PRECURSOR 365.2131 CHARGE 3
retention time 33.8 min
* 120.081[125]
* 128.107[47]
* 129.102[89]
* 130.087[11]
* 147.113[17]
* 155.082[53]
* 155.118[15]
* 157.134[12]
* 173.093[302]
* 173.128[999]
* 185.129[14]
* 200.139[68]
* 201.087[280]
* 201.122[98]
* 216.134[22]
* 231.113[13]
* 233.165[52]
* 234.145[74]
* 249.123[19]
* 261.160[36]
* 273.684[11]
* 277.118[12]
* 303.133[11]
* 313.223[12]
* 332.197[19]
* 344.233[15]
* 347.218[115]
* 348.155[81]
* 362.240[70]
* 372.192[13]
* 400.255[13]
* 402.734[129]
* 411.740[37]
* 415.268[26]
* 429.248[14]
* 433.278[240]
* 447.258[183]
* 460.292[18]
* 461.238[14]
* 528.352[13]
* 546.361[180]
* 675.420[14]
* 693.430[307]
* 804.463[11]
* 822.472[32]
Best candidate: SIAEFLAKSK (almost certain)
Calculated mass: 1092.6179 Da; Explained intensity: 96%; Bond coverage: 8 of 9; Precursor neutral mass: 1092.617 Da; Residues whose order the peaks leave open: S1-I2
Peak assignments:
mz,ion
173.128,a(2)+
693.430,y(6)+
173.093,internal AE-CO
201.087,internal AE
433.278,y(4)+
447.258,y(8)++
546.361,y(5)+
402.734,y(7)-H2O++
120.081,immonium F
347.218,y(6)++
201.122,b(2)+
129.102,y(1)-H2O+
348.155,internal AEF
234.145,y(2)+
362.240,y(3)+
200.139,internal AK
233.165,internal FL-CO
411.740,y(7)++
261.160,internal FL
822.472,y(7)+
415.268,y(4)-H2O+
216.134,y(2)-H2O+
249.123,internal EF-CO
332.197,internal FLA
460.292,internal FLAK
147.113,y(1)+
344.233,y(3)-H2O+
185.129,internal IA
675.420,y(6)-H2O+
461.238,internal IAEF
528.352,y(5)-H2O+
400.255,internal LAKS
277.118,internal EF
313.223,internal LAK
157.134,internal IA-CO
273.684,y(5)++
804.463,y(7)-H2O+
130.087,y(1)-NH3+

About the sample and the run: The sample: run type: standard. Acquired with HCD fragmentation. Sample: chemically synthesised peptides.